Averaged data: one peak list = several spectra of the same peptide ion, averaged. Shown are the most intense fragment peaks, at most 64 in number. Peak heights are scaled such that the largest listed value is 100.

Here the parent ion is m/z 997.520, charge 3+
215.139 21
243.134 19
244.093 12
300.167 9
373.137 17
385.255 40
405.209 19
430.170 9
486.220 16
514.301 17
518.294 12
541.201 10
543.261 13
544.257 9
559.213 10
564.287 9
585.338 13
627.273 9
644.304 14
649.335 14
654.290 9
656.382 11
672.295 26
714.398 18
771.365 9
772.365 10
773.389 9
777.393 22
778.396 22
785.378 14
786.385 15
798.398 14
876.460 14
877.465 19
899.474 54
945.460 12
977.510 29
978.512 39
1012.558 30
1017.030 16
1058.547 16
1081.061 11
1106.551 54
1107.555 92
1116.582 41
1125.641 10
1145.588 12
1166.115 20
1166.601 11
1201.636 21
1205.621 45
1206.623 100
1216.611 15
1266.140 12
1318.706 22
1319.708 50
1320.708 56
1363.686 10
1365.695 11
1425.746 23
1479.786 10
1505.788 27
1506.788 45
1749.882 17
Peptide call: KLNM[+15.9949]GPEFL[+14.0157]SAFTVGDQLLWGAAEPLR, 90%
Formula: C137H212N34O39S
Backbone bonds with an ion: 10 of 26
Residues whose order the peaks leave open: K1-E7, F8-F12, T13-V14, G15-Q17, W20-G21, P25-R27
Peak assignments:
| m/z | ion |
|---|---|
| 243.13 | b4-H2O++ |
| 385.26 | y3+ |
| 405.21 | FTVG internal |
| 514.30 | y4+ |
| 543.26 | b5-NH3+ |
| 544.26 | b5-NH3+ 13C |
| 585.34 | y5+ |
| 656.38 | y6+ |
| 786.39 | b7+ |
| 899.47 | y8+ |
| 1012.56 | y9+ |
| 1125.64 | y10+ |
| 1365.70 | b12+ |
| 1425.75 | y13+ |
| 1506.79 | y14-H2O+ |

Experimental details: The sample comes from Escherichia coli. Fragmentation = HCD.